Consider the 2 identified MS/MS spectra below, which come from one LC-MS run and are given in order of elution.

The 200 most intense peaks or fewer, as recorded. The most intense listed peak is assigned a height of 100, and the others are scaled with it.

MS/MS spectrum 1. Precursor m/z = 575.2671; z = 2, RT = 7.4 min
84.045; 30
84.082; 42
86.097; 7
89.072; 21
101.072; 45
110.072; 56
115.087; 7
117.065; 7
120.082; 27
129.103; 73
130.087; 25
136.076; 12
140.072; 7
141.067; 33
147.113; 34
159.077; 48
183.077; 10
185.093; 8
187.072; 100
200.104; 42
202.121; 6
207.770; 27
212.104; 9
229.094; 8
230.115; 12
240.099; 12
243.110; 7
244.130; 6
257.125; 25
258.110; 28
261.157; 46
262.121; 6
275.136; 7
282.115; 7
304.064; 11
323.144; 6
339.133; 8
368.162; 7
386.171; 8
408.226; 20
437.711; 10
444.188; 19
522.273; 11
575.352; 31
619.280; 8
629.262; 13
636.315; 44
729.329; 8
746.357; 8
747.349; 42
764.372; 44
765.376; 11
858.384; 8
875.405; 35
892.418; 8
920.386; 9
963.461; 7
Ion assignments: 147.11 y1, 261.16 y2, 636.32 y5, 764.37 y6, 258.11 b3, 386.17 b4, 129.10 y1-H2O, 130.09 y1-NH3, 244.13 y2-NH3, 619.28 y5-NH3, 747.35 y6-NH3, 875.41 y7-NH3, 240.10 b3-H2O, 368.16 b4-H2O, 101.07 a2, 230.12 a3, 84.05 immonium E-H2O, 84.08 immonium K-NH3, 120.08 immonium F, 765.38 y6 13C
Possible sequences:
1) GAEQQFNNNK (strong, 90%)
Intensity explained: 48% | Bonds covered: 5 of 9

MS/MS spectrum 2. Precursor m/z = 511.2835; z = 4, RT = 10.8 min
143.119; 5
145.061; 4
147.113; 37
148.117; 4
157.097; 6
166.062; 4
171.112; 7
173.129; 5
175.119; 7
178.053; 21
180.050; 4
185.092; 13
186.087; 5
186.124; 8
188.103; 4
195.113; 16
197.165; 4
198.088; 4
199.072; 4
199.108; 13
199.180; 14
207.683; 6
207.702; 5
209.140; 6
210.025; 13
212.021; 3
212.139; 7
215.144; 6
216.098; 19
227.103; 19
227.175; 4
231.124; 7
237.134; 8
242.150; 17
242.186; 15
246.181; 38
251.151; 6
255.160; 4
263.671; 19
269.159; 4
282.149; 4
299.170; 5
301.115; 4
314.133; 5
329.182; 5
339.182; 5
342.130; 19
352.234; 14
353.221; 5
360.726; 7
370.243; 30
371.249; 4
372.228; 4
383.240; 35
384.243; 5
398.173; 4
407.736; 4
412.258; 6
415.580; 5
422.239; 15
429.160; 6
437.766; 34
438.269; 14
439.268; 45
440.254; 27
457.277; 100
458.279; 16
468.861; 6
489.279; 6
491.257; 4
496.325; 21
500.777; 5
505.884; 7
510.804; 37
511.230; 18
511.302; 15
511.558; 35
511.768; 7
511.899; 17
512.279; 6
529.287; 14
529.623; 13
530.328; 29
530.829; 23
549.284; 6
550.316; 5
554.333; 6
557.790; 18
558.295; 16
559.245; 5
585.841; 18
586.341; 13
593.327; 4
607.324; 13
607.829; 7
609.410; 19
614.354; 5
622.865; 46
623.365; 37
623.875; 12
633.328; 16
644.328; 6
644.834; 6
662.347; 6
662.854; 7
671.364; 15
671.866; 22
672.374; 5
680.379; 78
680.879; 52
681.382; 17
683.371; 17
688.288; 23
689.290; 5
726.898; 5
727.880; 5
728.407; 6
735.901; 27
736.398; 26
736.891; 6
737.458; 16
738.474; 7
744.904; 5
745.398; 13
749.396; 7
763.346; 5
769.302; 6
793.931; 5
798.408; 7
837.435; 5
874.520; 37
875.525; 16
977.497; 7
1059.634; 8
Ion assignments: 147.11 y1, 246.18 y2, 383.24 y3, 496.33 y4, 609.41 y5, 874.52 y7, 437.77 y7++, 1059.63 y9, 530.33 y9++, 622.87 y11++, 415.58 y11+++, 680.38 y12++, 744.90 y13++, 529.29 y14+++, 242.19 b2, 370.24 b3, 457.28 b4, 554.33 b5, 683.37 b6, 798.41 b7, 360.73 y6-NH3++, 585.84 y10-NH3++, 614.35 y11-NH3++, 671.87 y12-NH3++, 735.90 y13-H2O++, 352.23 b3-H2O, 353.22 b3-NH3, 439.27 b4-H2O, 440.25 b4-NH3, 269.16 b5-NH3++, 644.33 b12-H2O++, 157.10 int(SP-CO), 185.09 int(SP), 186.09 int(GQ), 186.12 int(GK), 188.10 int(QS-CO), 198.09 int(QS-H2O), 199.11 int(PE-CO), 199.18 int(II-CO), 209.14 int(HV-CO), 216.10 int(QS), 227.10 int(PE), 227.18 int(II), 237.13 int(HV), 242.15 int(LQ), 251.15 int(IH), 301.12 int(DGQ), 314.13 int(SPE), 329.18 int(LQS), 342.13 int(PED), 429.16 int(SPED), 148.12 y1 13C, 371.25 b3 13C, 384.24 y3 13C, 438.27 y7++ 13C, 458.28 b4 13C, 529.62 y14+++ 13C, 530.83 y9++ 13C, 586.34 y10-NH3++ 13C, 623.37 y11++ 13C, 644.83 b12-H2O++ 13C, 672.37 y12-NH3++ 13C, 680.88 y12++ 13C, 681.38 y12++ 13C2, 736.40 y13-H2O++ 13C, 875.53 y7 13C
Possible sequences:
1) KLQSPEDGQGKHQIIHVK (very strong, 99%)
Intensity explained: 66% | Bonds covered: 13 of 17

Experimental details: Cleavage enzyme: trypsin. The measurements used Q Exactive HF as the mass spectrometer and HCD for fragmentation.